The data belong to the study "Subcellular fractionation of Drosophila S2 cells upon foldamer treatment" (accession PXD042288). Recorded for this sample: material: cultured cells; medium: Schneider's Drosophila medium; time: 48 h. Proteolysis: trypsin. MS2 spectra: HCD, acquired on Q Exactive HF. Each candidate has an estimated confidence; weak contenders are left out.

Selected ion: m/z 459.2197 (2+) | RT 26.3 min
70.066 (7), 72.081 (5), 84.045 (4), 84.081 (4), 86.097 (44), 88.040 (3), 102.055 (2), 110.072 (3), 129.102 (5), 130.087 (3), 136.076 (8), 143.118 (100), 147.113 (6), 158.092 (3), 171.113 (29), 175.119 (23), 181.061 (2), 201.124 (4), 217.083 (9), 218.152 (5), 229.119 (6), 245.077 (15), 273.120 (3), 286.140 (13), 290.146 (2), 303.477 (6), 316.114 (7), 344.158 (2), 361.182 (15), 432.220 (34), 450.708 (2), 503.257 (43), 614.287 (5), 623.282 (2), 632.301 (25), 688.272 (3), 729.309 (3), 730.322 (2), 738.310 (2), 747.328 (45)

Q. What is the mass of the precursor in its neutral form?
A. The m/z less the proton mass (1.00728), all multiplied by 2, is 916.425 Da.

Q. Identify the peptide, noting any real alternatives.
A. GLDEAAADR
Match confidence: 99%

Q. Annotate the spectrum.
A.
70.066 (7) none, 72.081 (5) none, 84.045 (4) E-H2O immonium, 84.081 (4) none, 86.097 (44) L/I immonium, 88.040 (3) D immonium, 102.055 (2) E immonium, 110.072 (3) none, 129.102 (5) none, 130.087 (3) none, 136.076 (8) none, 143.118 (100) a2, 147.113 (6) none, 158.092 (3) y1-NH3, 171.113 (29) b2, 175.119 (23) y1, 181.061 (2) none, 201.124 (4) internal LD-CO, 217.083 (9) internal DE-CO, 218.152 (5) none, 229.119 (6) internal LD, 245.077 (15) internal DE, 273.120 (3) y2-NH3, 286.140 (13) b3, 290.146 (2) y2, 303.477 (6) none, 316.114 (7) internal DEA, 344.158 (2) y3-NH3, 361.182 (15) y3, 432.220 (34) y4, 450.708 (2) precursor-NH3 2+, 503.257 (43) y5, 614.287 (5) y6-H2O, 623.282 (2) none, 632.301 (25) y6, 688.272 (3) none, 729.309 (3) none, 730.322 (2) none, 738.310 (2) none, 747.328 (45) y7

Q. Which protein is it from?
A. histidine--tRNA ligase (HisRS, Q8IQX8), residues 303 to 311.

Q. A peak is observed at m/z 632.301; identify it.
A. The annotation at m/z 632.301 is y6, which stands for the last 6 residues (EAAADR), charge 1+.